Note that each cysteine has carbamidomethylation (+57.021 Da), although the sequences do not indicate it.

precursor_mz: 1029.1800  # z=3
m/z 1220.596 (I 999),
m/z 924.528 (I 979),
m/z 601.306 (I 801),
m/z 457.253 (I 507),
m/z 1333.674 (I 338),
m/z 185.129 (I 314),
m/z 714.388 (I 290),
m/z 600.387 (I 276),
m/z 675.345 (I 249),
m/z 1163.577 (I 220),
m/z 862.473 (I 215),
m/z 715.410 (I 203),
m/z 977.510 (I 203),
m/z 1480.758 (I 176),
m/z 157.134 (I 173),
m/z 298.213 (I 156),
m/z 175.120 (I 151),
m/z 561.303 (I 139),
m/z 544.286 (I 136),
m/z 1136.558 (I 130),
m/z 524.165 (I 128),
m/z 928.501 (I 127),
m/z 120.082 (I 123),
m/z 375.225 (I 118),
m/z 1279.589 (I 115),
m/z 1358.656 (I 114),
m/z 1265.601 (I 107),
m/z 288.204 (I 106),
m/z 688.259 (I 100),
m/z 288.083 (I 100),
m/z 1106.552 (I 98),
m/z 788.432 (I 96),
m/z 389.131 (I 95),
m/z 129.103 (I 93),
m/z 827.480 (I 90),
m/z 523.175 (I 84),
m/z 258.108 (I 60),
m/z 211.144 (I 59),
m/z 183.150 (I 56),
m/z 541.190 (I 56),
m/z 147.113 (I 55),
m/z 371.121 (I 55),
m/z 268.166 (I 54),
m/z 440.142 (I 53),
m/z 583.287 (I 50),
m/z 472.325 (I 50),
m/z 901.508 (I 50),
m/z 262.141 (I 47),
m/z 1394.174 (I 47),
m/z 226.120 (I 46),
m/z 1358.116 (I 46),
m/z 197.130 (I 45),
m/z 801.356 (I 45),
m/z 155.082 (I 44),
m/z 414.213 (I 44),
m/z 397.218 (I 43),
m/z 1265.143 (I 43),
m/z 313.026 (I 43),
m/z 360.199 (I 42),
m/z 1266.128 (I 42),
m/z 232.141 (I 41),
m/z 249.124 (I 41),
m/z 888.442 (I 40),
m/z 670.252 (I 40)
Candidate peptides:
  IQKGVFEVKSTN[+0.9840]GDTFLGGEDFDQALLR | 85%
Error: -7.2 ppm
Explained intensity: 38%
Bond coverage: 14 of 27
Measured neutral mass: 3084.518 Da
Stretches of unproven order: I1-K3, G4-V8, K9-T15, A25-L26
Ions assigned:
m/z 1220.596 (I 999) [y11],
m/z 924.528 (I 979) [?],
m/z 601.306 (I 801) [?],
m/z 457.253 (I 507) [?],
m/z 1333.674 (I 338) [y12],
m/z 185.129 (I 314) [?],
m/z 714.388 (I 290) [?],
m/z 600.387 (I 276) [y5],
m/z 675.345 (I 249) [?],
m/z 1163.577 (I 220) [y10],
m/z 862.473 (I 215) [y7],
m/z 715.410 (I 203) [y6],
m/z 977.510 (I 203) [y8],
m/z 1480.758 (I 176) [y13],
m/z 157.134 (I 173) [?],
m/z 298.213 (I 156) [int. ALL],
m/z 175.120 (I 151) [y1],
m/z 561.303 (I 139) [?],
m/z 544.286 (I 136) [?],
m/z 1136.558 (I 130) [?],
m/z 524.165 (I 128) [?],
m/z 928.501 (I 127) [?],
m/z 120.082 (I 123) [imm. F],
m/z 375.225 (I 118) [?],
m/z 1279.589 (I 115) [?],
m/z 1358.656 (I 114) [y25^2],
m/z 1265.601 (I 107) [?],
m/z 288.204 (I 106) [y2],
m/z 688.259 (I 100) [?],
m/z 288.083 (I 100) [int. N[+0.9840]GD],
m/z 1106.552 (I 98) [y9],
m/z 788.432 (I 96) [?],
m/z 389.131 (I 95) [int. TN[+0.9840]GD],
m/z 129.103 (I 93) [?],
m/z 827.480 (I 90) [?],
m/z 523.175 (I 84) [?],
m/z 258.108 (I 60) [?],
m/z 211.144 (I 59) [?],
m/z 183.150 (I 56) [?],
m/z 541.190 (I 56) [?],
m/z 147.113 (I 55) [?],
m/z 371.121 (I 55) [?],
m/z 268.166 (I 54) [?],
m/z 440.142 (I 53) [?],
m/z 583.287 (I 50) [?],
m/z 472.325 (I 50) [y4],
m/z 901.508 (I 50) [b8],
m/z 262.141 (I 47) [?],
m/z 1394.174 (I 47) [?],
m/z 226.120 (I 46) [?],
m/z 1358.116 (I 46) [?],
m/z 197.130 (I 45) [?],
m/z 801.356 (I 45) [?],
m/z 155.082 (I 44) [?],
m/z 414.213 (I 44) [?],
m/z 397.218 (I 43) [?],
m/z 1265.143 (I 43) [?],
m/z 313.026 (I 43) [?],
m/z 360.199 (I 42) [?],
m/z 1266.128 (I 42) [?],
m/z 232.141 (I 41) [?],
m/z 249.124 (I 41) [?],
m/z 888.442 (I 40) [?],
m/z 670.252 (I 40) [?]

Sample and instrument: The sample is from Homo sapiens. Fragmentation by HCD.